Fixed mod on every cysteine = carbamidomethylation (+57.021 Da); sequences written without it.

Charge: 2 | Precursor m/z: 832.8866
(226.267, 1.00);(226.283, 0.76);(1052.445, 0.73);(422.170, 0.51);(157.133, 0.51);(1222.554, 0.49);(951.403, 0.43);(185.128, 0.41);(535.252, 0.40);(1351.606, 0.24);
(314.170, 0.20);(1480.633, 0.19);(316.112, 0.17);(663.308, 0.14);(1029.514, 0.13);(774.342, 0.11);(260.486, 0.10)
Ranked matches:
* ALEEGLTCQQICDK 99%
Mods: only the fixed ones
Chemical formula: C67H113N19O26S2
Precursor mass error: +2.5 ppm
Explained intensity: 70%
Source protein: methionine--tRNA ligase (CHLRE_02g087950v5, A0A2K3E124)
Position in protein: 258-271
Order not fixed by the main ion series: A1-L2, G5-L6, C8-Q9, C12-K14
Explained peaks:
157.133,a2
185.128,b2
314.170,b3
316.112,int(EEG)
422.170,y3
535.252,y4
663.308,y5
774.342,y6-17
951.403,y7
1052.445,y8
1222.554,y10
1351.606,y11
1480.633,y12

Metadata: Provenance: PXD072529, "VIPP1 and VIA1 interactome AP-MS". The study covers Synechocystis sp. PCC 6803 and Chlamydomonas reinhardtii. The study identifies interaction partners of the chloroplast protein VIA1 and the thylakoid remodelling factor VIPP1, using FLAG and anti-VIPP1 co-immunoprecipitation with mass spectrometry in Chlamydomonas reinhardtii under standard and high light, in wild type and via1 backgrounds, with bead-only or untagged controls. A FLAG IP of a tagged VIA1 ortholog in Synechocystis sp. PCC 6803 tests conservation. The proteins were cleaved with trypsin. Peptide fragmentation: HCD.